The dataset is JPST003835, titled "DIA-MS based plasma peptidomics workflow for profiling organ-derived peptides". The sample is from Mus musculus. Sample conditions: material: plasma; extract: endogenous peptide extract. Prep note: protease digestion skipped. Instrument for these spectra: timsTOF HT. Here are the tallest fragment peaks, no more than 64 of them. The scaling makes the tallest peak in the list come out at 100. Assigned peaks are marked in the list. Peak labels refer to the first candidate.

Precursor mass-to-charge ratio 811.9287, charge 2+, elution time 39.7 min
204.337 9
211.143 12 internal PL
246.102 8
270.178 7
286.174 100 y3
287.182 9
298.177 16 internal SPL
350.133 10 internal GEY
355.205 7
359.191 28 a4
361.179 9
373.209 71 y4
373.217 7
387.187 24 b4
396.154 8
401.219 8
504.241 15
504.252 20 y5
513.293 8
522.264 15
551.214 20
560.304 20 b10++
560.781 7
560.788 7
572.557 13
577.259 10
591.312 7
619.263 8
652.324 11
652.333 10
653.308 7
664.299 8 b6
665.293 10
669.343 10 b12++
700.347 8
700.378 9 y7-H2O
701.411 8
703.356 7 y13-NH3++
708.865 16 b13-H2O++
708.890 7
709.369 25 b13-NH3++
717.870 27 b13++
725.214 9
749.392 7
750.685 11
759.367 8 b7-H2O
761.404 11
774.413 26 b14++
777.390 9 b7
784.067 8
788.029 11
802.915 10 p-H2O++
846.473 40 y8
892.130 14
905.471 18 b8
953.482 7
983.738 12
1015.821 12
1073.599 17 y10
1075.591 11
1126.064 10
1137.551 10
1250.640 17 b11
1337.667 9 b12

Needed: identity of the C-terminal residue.
Glycine [G].

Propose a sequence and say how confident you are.
ISGEYNLKTLMSPLG
Confidence: 99%